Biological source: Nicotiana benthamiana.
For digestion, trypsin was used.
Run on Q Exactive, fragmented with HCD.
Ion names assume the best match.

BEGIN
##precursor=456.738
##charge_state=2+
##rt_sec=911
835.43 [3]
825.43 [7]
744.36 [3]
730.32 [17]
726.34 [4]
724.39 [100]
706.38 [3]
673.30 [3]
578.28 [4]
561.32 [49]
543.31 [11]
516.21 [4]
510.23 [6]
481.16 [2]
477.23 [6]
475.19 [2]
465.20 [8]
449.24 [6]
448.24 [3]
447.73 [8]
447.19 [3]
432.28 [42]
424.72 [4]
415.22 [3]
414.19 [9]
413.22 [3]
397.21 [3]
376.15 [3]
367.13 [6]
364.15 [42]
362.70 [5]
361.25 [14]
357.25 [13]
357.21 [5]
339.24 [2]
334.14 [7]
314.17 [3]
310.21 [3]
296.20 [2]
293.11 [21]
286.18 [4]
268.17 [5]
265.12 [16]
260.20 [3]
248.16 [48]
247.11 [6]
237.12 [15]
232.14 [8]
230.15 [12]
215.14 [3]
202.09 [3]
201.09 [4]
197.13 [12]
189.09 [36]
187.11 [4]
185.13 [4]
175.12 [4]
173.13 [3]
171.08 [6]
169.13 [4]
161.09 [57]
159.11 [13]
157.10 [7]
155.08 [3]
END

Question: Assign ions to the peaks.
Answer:
y_2 +TK: 248.16
y_3 +I: 361.25
y_4 +A: 432.28
y_5 +E: 561.32
y_6 +Y: 724.39
y_6++: 362.70
y_7 +T: 825.43
y_7++: 413.22
b_2 +ST: 189.09
y_2-H2O: 230.15
y_5-H2O: 543.31
y_6-H2O: 706.38
b_2-H2O: 171.08
b_3-H2O: 334.14
a_2: 161.09
p-H2O++: 447.73
internal AI: 185.13
internal IT-H2O: 197.13
internal EA: 201.09
internal IT: 215.14
internal TY-CO: 237.12
internal TY-H2O: 247.11
internal TY: 265.12
internal AIT-H2O: 268.17
internal AIT: 286.18
internal YE: 293.11
internal EAI: 314.17
internal YEA: 364.15
internal EAIT: 415.22
internal TYEA: 465.20
internal YEAI: 477.23

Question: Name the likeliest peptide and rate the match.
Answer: STYEAITK - high

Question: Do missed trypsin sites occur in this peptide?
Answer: Count: 0.

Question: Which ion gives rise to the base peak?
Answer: Peak at m/z 724.39, assigned y_6: the last 6 residues (YEAITK), charge 1+.

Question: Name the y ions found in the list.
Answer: y2, y3, y4, y5, y6 and y7.

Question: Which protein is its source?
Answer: Aconitate hydratase (LOC104221546, A0A1U7W132, Nicotiana sylvestris), residues 713 to 720 (not unique: other genes encoding it, 5).